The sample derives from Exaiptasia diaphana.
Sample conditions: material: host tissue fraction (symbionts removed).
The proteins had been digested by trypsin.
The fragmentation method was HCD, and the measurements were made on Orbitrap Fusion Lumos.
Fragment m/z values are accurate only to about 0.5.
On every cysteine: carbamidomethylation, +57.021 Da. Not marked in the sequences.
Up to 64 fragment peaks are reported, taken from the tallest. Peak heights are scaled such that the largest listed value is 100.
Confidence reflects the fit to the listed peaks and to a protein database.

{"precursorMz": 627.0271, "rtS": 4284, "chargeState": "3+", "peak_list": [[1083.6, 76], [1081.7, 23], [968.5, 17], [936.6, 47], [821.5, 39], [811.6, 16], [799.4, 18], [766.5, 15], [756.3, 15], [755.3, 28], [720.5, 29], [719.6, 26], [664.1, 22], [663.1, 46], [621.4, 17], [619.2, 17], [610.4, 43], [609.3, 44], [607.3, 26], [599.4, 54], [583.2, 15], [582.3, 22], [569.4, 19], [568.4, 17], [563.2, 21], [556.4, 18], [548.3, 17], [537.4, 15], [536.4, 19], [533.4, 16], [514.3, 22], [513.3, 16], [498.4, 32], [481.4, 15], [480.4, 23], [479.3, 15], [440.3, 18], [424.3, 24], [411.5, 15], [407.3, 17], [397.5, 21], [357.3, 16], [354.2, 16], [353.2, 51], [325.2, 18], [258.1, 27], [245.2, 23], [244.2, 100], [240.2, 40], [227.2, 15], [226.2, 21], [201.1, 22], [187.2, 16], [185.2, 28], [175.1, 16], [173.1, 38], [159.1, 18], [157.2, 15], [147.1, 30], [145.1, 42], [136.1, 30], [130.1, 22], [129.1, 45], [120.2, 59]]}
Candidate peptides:
  EQLAIAEFAHSLLVIPK - very high, 99%
Modifications: none
Chemical formula: C88H143N21O24
Calculated mass: 1878.0615 Da
Share of listed intensity explained: 41%
Bonds covered: 9 of 16
Protein: T-complex protein 1 subunit alpha (A0A913WX05)
Order not fixed by the main ion series: E1-Q2, L3-A4, A6-E7, F8-S11, L13-V14
Fragment matches:
y(1) 147.1
y(2) 244.2
y(3) 357.3
y(5) 569.4
y(10)²⁺ 563.2
y(12)²⁺ 663.1
y(13)²⁺ 719.6
y(15)²⁺ 811.6
b(2) 258.1
b(11)²⁺ 599.4
y(1)-H2O 129.1
y(2)-H2O 226.2
b(2)-H2O 240.2
b(3)-H2O 353.2
b(4)-H2O 424.3
b(6)-NH3 609.3
y(13)³⁺ or y(9)-H2O²⁺ 480.4
b(7) or y(14)²⁺ 755.3
prec-H2O³⁺ 621.4
immonium F 120.2